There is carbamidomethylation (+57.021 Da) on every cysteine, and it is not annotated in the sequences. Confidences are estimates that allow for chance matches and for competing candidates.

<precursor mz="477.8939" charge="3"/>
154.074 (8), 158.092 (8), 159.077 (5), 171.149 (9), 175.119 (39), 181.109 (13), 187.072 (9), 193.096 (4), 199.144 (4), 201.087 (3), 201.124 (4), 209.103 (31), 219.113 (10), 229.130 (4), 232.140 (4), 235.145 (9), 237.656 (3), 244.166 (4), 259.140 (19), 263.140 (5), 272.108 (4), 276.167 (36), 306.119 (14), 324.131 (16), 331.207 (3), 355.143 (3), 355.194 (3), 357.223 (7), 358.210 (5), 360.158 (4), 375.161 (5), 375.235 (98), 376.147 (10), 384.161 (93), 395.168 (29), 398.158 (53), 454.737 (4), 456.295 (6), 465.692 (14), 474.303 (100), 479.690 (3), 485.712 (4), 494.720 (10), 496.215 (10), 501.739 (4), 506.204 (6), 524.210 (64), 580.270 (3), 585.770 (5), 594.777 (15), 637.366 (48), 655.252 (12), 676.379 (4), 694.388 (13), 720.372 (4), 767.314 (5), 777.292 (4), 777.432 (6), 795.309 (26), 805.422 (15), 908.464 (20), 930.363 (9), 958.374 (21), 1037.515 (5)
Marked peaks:
175.119: y1 +R
276.167: y2 +T
375.235: y3 +V
474.303: y4 +V
237.656: y4 2+
637.366: y5 +Y
694.388: y6 +G
777.432: y7 +T(-h2o)
908.464: y8 +M
454.737: y8 2+
1037.515: y9 +E
209.103: b2 +HA
324.131: b3 +D
395.168: b4 +A
524.210: b5 +E
655.252: b6 +M
795.309: b8 +T(-h2o)G
398.158: b8 2+
958.374: b9 +Y
479.690: b9 2+
158.092: y1-NH3
259.140: y2-NH3
357.223: y3-H2O
358.210: y3-NH3
456.295: y4-H2O
676.379: y6-H2O
306.119: b3-H2O
506.204: b5-H2O
777.292: b8-H2O
181.109: a2
496.215: a5
767.314: a8
159.077: int. AD-CO
171.149: int. VV-CO
187.072: int. AD
199.144: int. VV
201.087: int. AE
201.124: int. VT
235.145: int. YV-CO
263.140: int. YV
272.108: int. MT(-h2o)G
Peptide candidates:
1. HADAEMT(-h2o)GYVVTR 0.90
Elemental formula: C61H94N18O20S | Theoretical neutral mass: 1430.6612 Da | Share of listed intensity explained: 77% | Source protein: Mitogen-activated protein kinase 13 (MAPK13, O15264) | Residues: 174-186 | Order not fixed by the main ion series: H1-A2

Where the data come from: Sample species: Homo sapiens. Sample conditions: treatment: SAPK4 (MAPK13) kinase. Proteolysis was carried out with trypsin. Spectra were recorded on Orbitrap Exploris 480 using HCD fragmentation.